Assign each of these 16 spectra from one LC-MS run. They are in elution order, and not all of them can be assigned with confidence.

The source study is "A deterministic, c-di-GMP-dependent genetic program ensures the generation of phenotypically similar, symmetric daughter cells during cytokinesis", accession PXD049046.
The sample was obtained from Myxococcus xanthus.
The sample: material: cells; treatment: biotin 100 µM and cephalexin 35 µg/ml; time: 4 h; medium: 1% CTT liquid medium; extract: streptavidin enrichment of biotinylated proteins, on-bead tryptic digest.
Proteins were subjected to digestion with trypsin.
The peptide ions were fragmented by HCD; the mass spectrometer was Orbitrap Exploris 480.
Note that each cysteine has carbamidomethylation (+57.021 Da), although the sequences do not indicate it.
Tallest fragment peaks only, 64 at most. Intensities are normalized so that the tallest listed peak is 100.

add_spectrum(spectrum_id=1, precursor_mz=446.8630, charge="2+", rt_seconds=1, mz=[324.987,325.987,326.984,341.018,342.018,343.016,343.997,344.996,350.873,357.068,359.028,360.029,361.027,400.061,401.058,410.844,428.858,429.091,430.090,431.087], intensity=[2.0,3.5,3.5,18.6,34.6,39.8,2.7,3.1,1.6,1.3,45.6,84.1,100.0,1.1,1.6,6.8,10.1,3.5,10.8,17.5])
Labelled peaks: no ion series assigned
Best hit: none found

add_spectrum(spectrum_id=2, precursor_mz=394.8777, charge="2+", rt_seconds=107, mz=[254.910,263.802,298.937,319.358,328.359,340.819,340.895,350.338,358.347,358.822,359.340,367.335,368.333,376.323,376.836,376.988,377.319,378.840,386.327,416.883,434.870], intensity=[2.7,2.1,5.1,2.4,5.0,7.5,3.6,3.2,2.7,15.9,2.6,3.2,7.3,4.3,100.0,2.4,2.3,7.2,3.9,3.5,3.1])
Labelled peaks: no ion series assigned
Best hit: no reliable match

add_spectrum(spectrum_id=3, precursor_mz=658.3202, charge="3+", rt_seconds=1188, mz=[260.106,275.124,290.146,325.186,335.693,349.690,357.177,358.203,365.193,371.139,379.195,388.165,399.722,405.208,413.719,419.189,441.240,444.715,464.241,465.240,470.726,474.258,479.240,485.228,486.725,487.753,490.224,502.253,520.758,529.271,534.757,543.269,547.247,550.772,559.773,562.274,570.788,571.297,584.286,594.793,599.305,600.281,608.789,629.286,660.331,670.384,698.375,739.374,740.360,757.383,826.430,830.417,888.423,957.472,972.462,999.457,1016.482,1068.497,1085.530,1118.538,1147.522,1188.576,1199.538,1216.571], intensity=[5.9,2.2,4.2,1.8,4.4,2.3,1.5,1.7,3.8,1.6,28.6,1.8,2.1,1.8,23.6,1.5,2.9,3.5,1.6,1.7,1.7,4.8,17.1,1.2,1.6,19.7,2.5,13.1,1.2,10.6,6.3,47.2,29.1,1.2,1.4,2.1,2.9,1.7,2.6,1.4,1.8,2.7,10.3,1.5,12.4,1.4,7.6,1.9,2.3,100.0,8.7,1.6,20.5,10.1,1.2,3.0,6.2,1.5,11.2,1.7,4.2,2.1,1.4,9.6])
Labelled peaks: 290.146: y2 +DR | 419.189: y3 +E | 490.224: y4 +A | 547.247: y5 +G | 660.331: y6 +I | 757.383: y7 +P | 379.195: y7++ | 888.423: y8 +M | 444.715: y8++ | 1016.482: y9 +Q | 1147.522: y10 +M | 365.193: b3 +LNH | 502.253: b4 +H | 599.305: b5 +P | 698.375: b6 +V | 349.690: b6++ | 826.430: b7 +Q | 413.719: b7++ | 957.472: b8 +M | 479.240: b8++ | 1085.530: b9 +Q | 543.269: b9++ | 1216.571: b10 +M | 608.789: b10++ | 739.374: y7-H2O | 740.360: y7-NH3 | 999.457: y9-NH3 | 629.286: y11-H2O++ | 485.228: b4-NH3 | 405.208: b7-NH3++ | 470.726: b8-NH3++ | 1068.497: b9-NH3 | 534.757: b9-NH3++ | 1199.538: b10-NH3 | 600.281: b10-NH3++ | 474.258: a4 | 1188.576: a10 | 260.106: QM internal | 275.124: HH internal | 325.186: PVQ internal | 388.165: QMQ internal | 584.286: PVQMQ internal
Best hit: LNHHPVQMQMPIGAEDR
How sure: confident

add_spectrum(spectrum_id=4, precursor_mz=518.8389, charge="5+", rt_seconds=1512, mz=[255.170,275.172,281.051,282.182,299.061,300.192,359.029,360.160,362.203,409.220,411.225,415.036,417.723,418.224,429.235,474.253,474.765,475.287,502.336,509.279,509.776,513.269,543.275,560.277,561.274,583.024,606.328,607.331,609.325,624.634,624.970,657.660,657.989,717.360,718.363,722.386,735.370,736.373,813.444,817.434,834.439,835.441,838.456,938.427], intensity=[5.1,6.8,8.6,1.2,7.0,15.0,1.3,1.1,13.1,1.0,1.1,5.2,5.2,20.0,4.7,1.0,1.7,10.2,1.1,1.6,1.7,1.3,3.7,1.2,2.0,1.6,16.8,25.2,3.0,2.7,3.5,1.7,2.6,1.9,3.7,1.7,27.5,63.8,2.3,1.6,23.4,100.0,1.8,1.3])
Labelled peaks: no ion series assigned
Best hit: none found
Seems to contain ions of: SLVEMLSAGK/2 at m/z 517.78, with 275.172: y3 | 300.192: b3 | 362.203: y4 | 429.235: b4 | 475.287: y5 | 560.277: b5 | 606.328: y6 | 735.370: y7 | 834.439: y8

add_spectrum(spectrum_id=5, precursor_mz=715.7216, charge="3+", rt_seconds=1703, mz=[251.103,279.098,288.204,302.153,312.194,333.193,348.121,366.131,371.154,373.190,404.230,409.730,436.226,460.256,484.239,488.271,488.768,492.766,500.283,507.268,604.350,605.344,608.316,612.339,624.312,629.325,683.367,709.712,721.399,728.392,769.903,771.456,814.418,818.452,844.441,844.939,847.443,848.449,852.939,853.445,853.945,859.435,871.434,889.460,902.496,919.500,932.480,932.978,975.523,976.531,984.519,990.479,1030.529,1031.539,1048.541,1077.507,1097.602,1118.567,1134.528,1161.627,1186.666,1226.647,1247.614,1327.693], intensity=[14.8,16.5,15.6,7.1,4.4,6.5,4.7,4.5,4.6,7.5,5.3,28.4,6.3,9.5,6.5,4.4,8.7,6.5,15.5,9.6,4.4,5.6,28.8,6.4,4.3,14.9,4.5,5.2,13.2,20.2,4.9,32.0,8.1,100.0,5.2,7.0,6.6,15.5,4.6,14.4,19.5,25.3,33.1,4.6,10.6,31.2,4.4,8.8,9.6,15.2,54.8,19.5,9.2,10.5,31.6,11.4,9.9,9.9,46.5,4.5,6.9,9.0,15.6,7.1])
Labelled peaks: 436.226: y3 +NFR | 507.268: y4 +A | 608.316: y5 +T | 721.399: y6 +I | 818.452: y7 +P | 409.730: y7++ | 919.500: y8 +T | 460.256: y8++ | 1048.541: y9 +E | 1161.627: y10 +I | 302.153: b3 +GLM | 373.190: b4 +A | 871.434: b9 | 984.519: b10 +I | 492.766: b10++ | 1097.602: b11 +I | 1226.647: b12 +E | 1327.693: b13 +T | 1030.529: y9-H2O | 814.418: y15-NH3++ | 709.712: prec-H2O+++ | 312.194: TPI internal | 371.154: PSGE internal | 484.239: PSGEI internal | 1031.539: y9-H2O M+1
Best hit: GLMAKPSGEIIETPITANFR
How sure: probable
Looks chimeric with: ALIGSMMVEPDLR/2 at m/z 716.37, with 288.204: y2 | 500.283: y4 | 629.325: y5 | 728.392: y6 | 859.435: y7 | 990.479: y8 | 1077.507: y9 | 1134.528: y10 | 1247.614: y11

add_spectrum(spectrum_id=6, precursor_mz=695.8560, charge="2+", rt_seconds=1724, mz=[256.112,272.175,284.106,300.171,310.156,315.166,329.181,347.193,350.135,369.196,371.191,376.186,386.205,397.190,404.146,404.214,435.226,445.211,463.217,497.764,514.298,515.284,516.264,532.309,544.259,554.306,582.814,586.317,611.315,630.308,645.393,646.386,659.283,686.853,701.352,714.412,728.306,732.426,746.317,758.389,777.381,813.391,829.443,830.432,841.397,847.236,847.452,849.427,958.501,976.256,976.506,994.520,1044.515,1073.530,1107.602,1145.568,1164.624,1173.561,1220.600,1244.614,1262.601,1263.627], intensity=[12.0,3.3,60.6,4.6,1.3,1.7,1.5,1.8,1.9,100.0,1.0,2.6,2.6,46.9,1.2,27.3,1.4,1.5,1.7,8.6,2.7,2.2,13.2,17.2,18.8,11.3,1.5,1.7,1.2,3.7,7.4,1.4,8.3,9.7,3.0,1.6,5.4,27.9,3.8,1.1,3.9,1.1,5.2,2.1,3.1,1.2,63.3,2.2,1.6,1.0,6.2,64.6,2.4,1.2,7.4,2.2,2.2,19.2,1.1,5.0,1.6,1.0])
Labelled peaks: no ion series assigned
Best hit: not identified

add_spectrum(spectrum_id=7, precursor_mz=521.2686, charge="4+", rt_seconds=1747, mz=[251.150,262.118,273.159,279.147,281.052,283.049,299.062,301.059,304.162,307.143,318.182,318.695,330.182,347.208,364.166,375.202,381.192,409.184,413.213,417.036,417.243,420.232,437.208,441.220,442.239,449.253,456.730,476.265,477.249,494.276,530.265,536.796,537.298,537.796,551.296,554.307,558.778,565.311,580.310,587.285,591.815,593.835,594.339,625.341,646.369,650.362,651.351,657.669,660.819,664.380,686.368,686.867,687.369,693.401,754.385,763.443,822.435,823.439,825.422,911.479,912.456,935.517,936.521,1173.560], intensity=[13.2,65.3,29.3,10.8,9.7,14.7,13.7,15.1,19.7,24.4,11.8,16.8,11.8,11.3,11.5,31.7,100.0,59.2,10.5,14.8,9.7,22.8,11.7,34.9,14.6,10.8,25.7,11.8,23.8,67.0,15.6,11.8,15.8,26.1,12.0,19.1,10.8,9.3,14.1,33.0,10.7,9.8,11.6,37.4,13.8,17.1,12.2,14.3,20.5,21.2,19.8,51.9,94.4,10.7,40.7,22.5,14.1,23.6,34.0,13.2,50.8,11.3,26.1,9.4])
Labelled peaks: no ion series assigned
Best hit: no confident match
Seems to contain ions of: IGAVHSVVFGGFSAEALHER/4 at m/z 521.52, with 304.162: y2 | 441.220: y3 | 554.307: y4 | 565.311: b6 | 625.341: y5 | 664.380: b7 | 754.385: y6 | 763.443: b8 | 825.422: y7 | 912.456: y8 | 1173.560: y11

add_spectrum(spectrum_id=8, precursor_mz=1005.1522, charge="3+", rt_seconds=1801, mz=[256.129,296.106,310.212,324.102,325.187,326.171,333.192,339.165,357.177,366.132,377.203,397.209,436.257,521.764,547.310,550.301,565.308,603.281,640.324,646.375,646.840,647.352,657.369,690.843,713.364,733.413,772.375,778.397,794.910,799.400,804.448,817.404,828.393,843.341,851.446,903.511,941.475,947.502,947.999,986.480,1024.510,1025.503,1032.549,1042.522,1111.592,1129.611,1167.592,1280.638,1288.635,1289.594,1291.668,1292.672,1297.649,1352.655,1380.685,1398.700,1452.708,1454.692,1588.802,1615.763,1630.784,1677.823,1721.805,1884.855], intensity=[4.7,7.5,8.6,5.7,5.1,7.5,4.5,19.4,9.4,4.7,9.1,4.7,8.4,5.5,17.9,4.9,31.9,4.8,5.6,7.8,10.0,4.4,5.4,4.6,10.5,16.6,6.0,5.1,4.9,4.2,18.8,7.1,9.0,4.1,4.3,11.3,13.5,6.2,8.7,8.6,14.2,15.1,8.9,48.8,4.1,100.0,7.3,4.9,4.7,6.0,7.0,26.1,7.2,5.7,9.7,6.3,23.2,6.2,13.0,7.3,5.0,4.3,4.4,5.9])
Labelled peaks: no ion series assigned
Best hit: unknown

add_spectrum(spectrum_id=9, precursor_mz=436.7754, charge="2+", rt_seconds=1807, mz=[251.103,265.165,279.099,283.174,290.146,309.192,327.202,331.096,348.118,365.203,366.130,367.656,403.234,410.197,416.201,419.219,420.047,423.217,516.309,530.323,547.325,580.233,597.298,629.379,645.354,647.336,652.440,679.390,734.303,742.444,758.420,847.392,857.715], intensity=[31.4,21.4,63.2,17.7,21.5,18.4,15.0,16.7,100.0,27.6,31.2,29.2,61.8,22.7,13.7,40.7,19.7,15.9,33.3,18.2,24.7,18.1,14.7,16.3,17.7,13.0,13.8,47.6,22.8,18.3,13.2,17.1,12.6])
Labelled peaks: no ion series assigned
Best hit: no confident match

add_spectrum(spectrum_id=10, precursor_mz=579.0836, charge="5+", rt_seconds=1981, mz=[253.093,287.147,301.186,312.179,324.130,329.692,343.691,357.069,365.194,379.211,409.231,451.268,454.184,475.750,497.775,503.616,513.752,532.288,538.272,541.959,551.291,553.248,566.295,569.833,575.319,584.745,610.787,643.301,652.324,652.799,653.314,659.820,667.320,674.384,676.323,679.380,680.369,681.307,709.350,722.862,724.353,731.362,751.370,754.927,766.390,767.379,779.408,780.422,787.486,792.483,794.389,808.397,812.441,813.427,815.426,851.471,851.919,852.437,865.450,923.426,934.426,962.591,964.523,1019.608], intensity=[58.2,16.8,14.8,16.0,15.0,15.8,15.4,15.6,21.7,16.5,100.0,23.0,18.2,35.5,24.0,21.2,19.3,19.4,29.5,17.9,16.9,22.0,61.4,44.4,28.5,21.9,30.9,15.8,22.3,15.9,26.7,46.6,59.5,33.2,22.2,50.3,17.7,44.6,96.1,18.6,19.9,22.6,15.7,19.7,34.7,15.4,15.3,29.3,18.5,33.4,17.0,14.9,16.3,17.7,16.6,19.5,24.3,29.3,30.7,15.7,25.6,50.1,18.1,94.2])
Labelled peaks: 312.179: y2 +HR | 409.231: y3 +P | 538.272: y4 +E | 667.320: y5 +E | 766.390: y6 +V | 865.450: y7 +V | 964.523: y8 +V | 551.291: y9++ +H | 659.820: y11++ +GC | 709.350: y12++ +V | 851.919: y15++ +DGI | 253.093: b2 +DH | 324.130: b3 +A | 751.370: b7 | 513.752: b9++ +QF | 652.799: b11++ +YD | 681.307: b12++ +G | 643.301: b17+++ | 676.323: b18+++ +V | 454.184: VGCH internal
Best hit: DHAGKLEQFYDGIVGCHVVVEEPHR
How sure: confident
Looks chimeric with: LAVVMGHSHCGAIQATLDYLR/4 at m/z 578.80, with 451.268: y3 | 566.295: y4 | 679.380: y5 | 780.422: y6

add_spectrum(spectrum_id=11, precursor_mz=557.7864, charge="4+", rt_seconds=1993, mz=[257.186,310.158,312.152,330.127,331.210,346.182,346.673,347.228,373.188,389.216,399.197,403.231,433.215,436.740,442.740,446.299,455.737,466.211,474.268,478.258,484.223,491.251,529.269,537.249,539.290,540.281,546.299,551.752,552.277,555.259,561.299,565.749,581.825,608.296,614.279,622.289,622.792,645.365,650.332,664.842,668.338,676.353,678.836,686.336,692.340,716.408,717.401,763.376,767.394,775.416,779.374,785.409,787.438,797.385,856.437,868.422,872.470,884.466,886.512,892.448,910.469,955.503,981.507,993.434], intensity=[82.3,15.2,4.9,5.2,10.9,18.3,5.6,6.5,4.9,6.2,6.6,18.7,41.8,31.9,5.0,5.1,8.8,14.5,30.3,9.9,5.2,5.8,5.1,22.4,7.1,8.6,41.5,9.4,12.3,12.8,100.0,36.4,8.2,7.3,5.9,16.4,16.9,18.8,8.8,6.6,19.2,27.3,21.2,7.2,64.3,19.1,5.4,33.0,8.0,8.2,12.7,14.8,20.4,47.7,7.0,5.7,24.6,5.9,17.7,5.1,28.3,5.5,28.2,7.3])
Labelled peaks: 347.228: y3 +LSK | 446.299: y4 +V | 676.353: y6 +DD | 775.416: y7 +V | 872.470: y8 +P | 436.740: y8++ | 993.434: b8 | 565.749: b9++ +H | 622.289: b10++ +I | 678.836: b11++ +I | 622.792: b10++ M+1
Best hit: WPWSNNAHHIIPVDDVLSK
How sure: probable

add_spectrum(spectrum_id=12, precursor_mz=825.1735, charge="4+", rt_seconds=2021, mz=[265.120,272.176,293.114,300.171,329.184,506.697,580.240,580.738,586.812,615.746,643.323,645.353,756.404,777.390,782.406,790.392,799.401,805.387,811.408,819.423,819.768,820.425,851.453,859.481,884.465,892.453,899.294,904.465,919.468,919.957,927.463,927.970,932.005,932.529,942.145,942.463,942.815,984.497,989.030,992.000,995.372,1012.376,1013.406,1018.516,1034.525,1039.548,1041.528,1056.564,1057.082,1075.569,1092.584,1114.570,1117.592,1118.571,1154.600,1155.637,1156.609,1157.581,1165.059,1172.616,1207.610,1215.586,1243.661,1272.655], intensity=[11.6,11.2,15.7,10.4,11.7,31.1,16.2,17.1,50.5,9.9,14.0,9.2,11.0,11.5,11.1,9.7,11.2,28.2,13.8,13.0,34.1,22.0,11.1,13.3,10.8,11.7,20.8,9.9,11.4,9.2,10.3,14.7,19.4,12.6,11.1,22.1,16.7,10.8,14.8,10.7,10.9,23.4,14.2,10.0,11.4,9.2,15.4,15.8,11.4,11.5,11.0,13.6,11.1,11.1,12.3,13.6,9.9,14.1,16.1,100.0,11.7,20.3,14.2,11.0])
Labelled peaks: no ion series assigned
Best hit: no reliable match

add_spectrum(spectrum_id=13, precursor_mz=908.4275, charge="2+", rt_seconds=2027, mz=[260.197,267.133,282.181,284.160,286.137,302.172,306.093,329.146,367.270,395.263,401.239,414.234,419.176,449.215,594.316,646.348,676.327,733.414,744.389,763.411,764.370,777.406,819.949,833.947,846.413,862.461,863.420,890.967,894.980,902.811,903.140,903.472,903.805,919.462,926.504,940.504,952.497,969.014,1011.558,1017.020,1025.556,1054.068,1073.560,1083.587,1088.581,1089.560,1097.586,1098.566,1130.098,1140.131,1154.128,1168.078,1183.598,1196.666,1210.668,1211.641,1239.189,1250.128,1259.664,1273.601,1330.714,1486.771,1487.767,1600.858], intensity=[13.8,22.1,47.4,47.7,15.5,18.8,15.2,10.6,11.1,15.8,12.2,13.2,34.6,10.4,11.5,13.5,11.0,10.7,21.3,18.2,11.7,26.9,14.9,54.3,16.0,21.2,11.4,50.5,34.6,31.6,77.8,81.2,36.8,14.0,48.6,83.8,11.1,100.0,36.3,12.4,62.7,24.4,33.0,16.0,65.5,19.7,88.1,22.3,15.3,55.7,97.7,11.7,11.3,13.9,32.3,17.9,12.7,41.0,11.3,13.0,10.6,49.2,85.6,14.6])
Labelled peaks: no ion series assigned
Best hit: unidentified

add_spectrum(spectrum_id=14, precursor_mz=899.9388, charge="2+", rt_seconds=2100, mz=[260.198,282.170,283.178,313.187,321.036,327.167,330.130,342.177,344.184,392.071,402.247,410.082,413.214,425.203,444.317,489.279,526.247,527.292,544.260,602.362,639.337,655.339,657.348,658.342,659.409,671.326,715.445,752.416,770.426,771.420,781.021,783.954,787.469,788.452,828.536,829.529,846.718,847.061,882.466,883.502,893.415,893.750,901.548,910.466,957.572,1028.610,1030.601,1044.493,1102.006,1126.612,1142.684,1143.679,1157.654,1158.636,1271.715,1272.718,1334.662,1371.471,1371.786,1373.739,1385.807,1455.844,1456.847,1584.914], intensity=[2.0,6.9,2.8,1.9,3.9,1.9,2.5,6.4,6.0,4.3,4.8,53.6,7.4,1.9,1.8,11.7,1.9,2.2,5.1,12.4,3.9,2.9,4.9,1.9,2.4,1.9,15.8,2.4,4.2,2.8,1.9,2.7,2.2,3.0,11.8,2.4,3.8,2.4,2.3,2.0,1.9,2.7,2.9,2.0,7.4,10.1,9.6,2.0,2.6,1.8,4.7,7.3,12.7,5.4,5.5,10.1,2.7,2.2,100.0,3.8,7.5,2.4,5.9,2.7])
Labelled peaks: 527.292: y5 | 342.177: y3-NH3
Best hit: VPAGMTASAAGSSSPAPSPR
How sure: possible
Looks chimeric with: NVQALEIELQSQLALK/2 at m/z 899.01, with 260.198: y2 | 413.214: b4 | 444.317: y4 | 655.339: b6 | 659.409: y6 | 787.469: y7 | 1142.684: y10 | 1271.715: y11 | 1455.844: y13

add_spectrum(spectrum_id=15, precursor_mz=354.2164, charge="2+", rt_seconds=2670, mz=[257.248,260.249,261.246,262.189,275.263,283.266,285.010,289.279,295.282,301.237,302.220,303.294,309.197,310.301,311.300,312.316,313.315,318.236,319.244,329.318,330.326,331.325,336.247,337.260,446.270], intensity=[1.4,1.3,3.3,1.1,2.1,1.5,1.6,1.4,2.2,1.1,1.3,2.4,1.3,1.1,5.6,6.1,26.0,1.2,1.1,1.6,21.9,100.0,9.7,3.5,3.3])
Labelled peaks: no ion series assigned
Best hit: no peptide assigned

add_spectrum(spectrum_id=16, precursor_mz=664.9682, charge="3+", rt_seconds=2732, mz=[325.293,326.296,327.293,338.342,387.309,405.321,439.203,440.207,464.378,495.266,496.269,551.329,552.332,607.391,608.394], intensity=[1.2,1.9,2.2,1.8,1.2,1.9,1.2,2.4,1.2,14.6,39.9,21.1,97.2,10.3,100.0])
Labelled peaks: no ion series assigned
Best hit: none found